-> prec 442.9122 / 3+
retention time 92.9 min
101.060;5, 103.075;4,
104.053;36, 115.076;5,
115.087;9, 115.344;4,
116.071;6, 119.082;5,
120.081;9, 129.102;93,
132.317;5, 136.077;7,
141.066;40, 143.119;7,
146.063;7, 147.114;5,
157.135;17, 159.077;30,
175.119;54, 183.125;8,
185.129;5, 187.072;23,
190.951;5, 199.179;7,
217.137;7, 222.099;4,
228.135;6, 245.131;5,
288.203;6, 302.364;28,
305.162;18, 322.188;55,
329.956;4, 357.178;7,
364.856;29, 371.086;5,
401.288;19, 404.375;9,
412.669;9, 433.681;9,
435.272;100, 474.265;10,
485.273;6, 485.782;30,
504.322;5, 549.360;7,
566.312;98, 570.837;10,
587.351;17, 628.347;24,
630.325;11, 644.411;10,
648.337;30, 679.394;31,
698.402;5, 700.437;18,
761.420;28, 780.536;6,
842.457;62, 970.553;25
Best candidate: ADGIKYIMIFR
How sure: secure
Matched intensity: 61% | Bonds covered: 9 of 10 | Order not shown by the fragments: G3-I4
Assigned peaks:
175.119,y1
322.188,y2
435.272,y3
566.312,y4
679.394,y5
842.457,y6
970.553,y7
485.782,y7++
570.837,y9++
628.347,y10++
187.072,b2
357.178,b4
485.273,b5
648.337,b6
761.420,b7
305.162,y2-NH3
630.325,b6-H2O
159.077,a2
217.137,internal IM-CO
245.131,internal IM
104.053,imm(M)
120.081,imm(F)
136.077,imm(Y)

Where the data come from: The sample was prepared from Homo sapiens. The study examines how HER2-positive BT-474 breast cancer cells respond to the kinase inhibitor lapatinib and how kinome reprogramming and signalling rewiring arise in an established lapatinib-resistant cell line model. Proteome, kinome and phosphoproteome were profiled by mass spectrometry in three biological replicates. The sample: material: cultured breast cancer cells. Digestion: trypsin. The fragments were produced by HCD.